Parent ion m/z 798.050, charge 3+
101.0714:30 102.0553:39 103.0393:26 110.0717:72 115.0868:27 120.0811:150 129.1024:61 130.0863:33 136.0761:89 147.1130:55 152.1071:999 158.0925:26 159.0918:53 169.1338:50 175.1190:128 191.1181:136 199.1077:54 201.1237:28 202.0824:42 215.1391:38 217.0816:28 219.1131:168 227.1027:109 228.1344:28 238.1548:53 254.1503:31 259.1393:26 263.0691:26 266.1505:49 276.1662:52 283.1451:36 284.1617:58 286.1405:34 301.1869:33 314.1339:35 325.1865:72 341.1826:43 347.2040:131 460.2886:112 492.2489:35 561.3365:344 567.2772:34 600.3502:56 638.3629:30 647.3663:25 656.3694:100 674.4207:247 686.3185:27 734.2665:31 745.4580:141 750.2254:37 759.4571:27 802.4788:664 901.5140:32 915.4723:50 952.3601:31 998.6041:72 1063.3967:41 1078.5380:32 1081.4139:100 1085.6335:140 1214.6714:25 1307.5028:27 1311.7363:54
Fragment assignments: 175.12 y1, 276.17 y2, 347.20 y3, 460.29 y4, 561.34 y5, 674.42 y6, 745.46 y7, 802.48 y8, 998.60 y9, 1085.63 y10, 1214.67 y11, 1311.74 y12, 656.37 y12++, 219.11 b2, 1081.41 b10, 1307.50 b12, 158.09 y1-NH3, 259.14 y2-NH3, 647.37 y12-H2O++, 1063.40 b10-H2O, 191.12 a2, 199.11 internal EP-CO, 215.14 internal IT, 217.08 internal ES, 227.10 internal EP, 254.15 internal K(+68.03)G, 263.07 internal M(+15.99)D, 266.15 internal SK(+68.03)-H2O, 284.16 internal SK(+68.03), 286.14 internal LGD, 314.13 internal PES, 325.19 internal K(+68.03)GA, 341.18 internal SK(+68.03)G, 567.28 internal PESK(+68.03)G, 102.06 immonium E, 120.08 immonium F
Plausible peptides:
1) AFLGDGEM(+15.99)DEPESK(+68.03)GAITIATR, 90%
PTMs: oxidation on M8 and crotonylation on K14
Chemical formula: C102H162N26O38S
Theoretical neutral mass: 2391.1264 Da
Backbone bonds with an ion: 13 of 21
Protein: Pyruvate dehydrogenase E1 component (aceE, P0AFG9)
Protein positions: 227-248
Protein's organism: Escherichia coli
Measured neutral mass: 2391.128 Da
Residues whose order the peaks leave open: A1-F2, L3-E10

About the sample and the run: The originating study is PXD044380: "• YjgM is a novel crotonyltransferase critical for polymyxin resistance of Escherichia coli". organism=Escherichia coli. Sample details: material: whole-cell protein; genotype: wild type; extract: crotonyl-lysine peptide enrichment. The digestion used trypsin. These are HCD spectra acquired on Q Exactive.